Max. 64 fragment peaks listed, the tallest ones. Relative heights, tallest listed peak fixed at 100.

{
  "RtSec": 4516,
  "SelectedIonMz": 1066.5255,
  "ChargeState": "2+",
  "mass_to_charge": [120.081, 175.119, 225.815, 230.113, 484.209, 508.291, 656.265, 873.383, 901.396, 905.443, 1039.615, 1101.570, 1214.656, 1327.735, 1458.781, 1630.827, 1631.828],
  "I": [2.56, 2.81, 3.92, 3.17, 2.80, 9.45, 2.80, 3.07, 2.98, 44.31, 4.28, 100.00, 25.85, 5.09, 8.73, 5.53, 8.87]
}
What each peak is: 1101.570 y10; 905.443 y8; 1214.656 y11; 508.291 y4; 1631.828 y15 isotope; 1458.781 y13; 1630.827 y15; 1327.735 y12; 230.113 QT internal; 175.119 y1; 656.265 b7-H2O
Sequences that fit:
1) SGQTQGDMLLPVPQGDYAVR 90%
PTMs: none
Molecular formula: C91H146N26O31S
Calculated mass: 2131.0368 Da
Precursor error: -0.2 ppm
Bonds covered: 8 of 19
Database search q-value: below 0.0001
Species: Solanum lycopersicum
Neutral mass: 2131.036 Da
Residues the ladder does not order: S1-Q5, G6-D7, P11-V12, P13-D16, Y17-V19

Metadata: Source species: Solanum lycopersicum. The sample: strain: Micro-Tom; material: stamens from 10 mm floral buds. Digest: trypsin. Mass spectrometer: Q Exactive.